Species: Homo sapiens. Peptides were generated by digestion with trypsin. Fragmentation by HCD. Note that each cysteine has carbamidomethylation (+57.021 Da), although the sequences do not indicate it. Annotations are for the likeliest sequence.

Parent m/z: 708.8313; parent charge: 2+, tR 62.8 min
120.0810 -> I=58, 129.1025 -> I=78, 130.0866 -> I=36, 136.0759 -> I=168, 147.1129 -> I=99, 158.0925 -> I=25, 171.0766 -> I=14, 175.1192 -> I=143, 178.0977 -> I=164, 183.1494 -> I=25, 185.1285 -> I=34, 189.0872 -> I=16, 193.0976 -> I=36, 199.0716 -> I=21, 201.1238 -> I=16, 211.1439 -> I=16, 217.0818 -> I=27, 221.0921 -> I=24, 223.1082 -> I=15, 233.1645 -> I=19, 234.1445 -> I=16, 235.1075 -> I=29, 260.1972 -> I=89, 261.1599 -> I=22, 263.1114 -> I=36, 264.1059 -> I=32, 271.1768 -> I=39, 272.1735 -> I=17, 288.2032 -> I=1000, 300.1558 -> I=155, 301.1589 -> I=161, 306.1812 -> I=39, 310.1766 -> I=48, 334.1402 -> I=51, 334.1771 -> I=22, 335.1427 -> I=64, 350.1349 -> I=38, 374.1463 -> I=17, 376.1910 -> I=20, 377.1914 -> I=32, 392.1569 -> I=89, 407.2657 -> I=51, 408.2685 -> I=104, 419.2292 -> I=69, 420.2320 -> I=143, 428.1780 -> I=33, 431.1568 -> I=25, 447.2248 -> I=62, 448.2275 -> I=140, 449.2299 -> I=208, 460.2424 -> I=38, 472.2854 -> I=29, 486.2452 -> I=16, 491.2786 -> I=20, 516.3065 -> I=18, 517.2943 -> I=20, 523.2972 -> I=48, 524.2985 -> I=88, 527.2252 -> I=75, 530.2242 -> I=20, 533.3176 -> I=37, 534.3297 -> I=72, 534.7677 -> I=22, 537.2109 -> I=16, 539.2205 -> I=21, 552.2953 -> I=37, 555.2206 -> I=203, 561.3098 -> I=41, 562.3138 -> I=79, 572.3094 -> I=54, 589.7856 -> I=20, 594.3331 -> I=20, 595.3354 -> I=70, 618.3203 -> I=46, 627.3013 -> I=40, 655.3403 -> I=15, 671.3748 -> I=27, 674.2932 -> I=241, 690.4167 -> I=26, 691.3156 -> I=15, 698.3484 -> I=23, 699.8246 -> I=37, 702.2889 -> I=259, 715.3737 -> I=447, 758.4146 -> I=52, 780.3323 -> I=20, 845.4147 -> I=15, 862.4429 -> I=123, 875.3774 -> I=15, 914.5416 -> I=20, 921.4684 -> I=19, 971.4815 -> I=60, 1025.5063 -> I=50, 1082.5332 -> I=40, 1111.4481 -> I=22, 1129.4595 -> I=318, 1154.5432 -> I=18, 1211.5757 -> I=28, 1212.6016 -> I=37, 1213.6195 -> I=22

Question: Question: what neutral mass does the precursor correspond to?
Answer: By the relation M = (m/z − 1.00728) × 2, M is 1415.648 Da.

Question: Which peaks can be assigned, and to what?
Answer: 288.2032 [y2], 715.3737 [y7], 1129.4595 [b10], 702.2889 [b5], 136.0759 [immonium Y], 175.1192 [y1], 862.4429 [y8], 120.0810 [immonium F], 1025.5063 [y9], 618.3203 [y6], 561.3098 [y5], 271.1768 [y2-NH3], 350.1349 [int. GEY], 699.8246 [p-H2O++], 428.1780 [int. PGTGD], 235.1075 [a2], 1211.5757 [y11], 158.0925 [y1-NH3], 698.3484 [y7-NH3], 1111.4481 [b10-H2O], 1154.5432 [y10], 845.4147 [y8-NH3]

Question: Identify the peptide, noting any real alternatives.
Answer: (ac)-YGEYFPGTGDLR
Chance of being right: 0.90

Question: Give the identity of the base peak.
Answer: The peak at m/z 288.2032 is the ion y2, which here means the last 2 residues (LR), charge 1+.

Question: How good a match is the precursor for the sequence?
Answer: The expected m/z is 708.8251, making the error +8.7 ppm.